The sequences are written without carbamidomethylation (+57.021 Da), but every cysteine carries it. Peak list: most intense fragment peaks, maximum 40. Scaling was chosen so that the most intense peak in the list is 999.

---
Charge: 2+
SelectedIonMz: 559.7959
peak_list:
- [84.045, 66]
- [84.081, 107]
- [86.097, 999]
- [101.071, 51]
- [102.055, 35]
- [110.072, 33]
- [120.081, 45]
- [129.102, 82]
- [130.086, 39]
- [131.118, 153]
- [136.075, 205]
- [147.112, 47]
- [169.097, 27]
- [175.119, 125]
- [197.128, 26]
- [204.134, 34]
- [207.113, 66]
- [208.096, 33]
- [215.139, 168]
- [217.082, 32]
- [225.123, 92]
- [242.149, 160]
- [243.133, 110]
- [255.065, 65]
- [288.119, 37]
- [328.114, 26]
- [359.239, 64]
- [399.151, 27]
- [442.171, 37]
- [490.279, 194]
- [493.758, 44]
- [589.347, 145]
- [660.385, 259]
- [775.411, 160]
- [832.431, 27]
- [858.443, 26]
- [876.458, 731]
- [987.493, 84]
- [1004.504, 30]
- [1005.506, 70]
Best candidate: IQ(deam)TDAVMALR
Posterior probability: 98%
Modified residues: deamidation on Q2 | Mass error: -2.6 ppm | Intensity explained: 69% | Residues whose order the peaks leave open: A8-L9
Labelled peaks:
175.12  y1+
359.24  y3+
490.28  y4+
589.35  y5+
660.39  y6+
775.41  y7+
876.46  y8+
1005.51  y9+
243.13  b2+
858.44  y8-H2O+
987.49  y9-H2O+
225.12  b2-H2O+
215.14  a2+
217.08  int(TD)
288.12  int(TDA)
86.10  immonium L/I

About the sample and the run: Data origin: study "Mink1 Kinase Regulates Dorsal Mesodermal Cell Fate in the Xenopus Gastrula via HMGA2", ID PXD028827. The material is from Xenopus tropicalis. Sample conditions: material: whole embryo lysate, soluble fraction; genotype: mink1 crispant; treatment: Cas9 with mink1 sgRNA injection; time: stage 12. Instrument | LTQ Orbitrap Elite.